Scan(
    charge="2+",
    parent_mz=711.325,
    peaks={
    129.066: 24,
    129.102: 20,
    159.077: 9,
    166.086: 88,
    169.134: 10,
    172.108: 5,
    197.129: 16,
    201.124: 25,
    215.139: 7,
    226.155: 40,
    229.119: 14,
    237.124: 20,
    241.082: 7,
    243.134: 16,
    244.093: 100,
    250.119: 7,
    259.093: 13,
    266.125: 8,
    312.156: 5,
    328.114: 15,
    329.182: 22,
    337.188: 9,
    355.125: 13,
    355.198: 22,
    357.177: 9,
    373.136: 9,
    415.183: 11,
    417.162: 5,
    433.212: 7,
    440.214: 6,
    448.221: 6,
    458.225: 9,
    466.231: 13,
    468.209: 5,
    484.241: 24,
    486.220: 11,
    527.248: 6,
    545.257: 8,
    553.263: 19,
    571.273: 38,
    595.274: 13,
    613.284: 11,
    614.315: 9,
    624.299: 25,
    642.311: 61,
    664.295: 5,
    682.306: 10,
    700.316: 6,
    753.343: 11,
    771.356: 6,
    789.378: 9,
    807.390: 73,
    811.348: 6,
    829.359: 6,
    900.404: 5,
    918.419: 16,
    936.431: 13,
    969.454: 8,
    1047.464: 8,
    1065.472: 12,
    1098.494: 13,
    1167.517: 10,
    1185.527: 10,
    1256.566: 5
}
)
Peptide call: GADLEEPKEESAF
Confidence: 99%
Next best: -
Elemental formula: C61H92N14O25; Theoretical neutral mass: 1420.6358 Da; Bond coverage: 9 of 12; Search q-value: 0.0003; Species: Caenorhabditis elegans
Fragment assignments: 166.086 y1, 237.124 y2, 807.390 y7, 936.431 y8, 1065.472 y9, 129.066 b2, 244.093 b3, 357.177 b4, 486.220 b5, 969.454 b9, 1098.494 b10, 1185.527 b11, 1256.566 b12, 789.378 y7-H2O, 918.419 y8-H2O, 1047.464 y9-H2O, 468.209 b5-H2O, 1167.517 b11-H2O, 329.182 a4, 458.225 a5, 159.077 int(SA), 201.124 int(DL-CO), 215.139 int(LE-CO), 226.155 int(PK), 229.119 int(DL), 241.082 int(EE-H2O), 243.134 int(LE), 259.093 int(EE), 337.188 int(EPK-H2O), 355.198 int(EPK), 417.162 int(EESA), 484.241 int(EEPK), 571.273 int(PKEES), 642.311 int(PKEESA)

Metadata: This one is from Caenorhabditis elegans. Recorded for this sample: strain: syp-4::ha(ie29); gfp::cosa-1(meIs8); genotype: HA-tagged SYP-4, GFP-tagged COSA-1; material: meiotic nuclei from germline; time: young adult (48 hours after L1); medium: peptone-enriched nematode growth medium with E. coli OP50; treatment: bait: anti-HA antibody (SYP-4::HA); extract: anti-HA immunoprecipitation, in-gel digestion. Cleavage enzyme: chymotrypsin.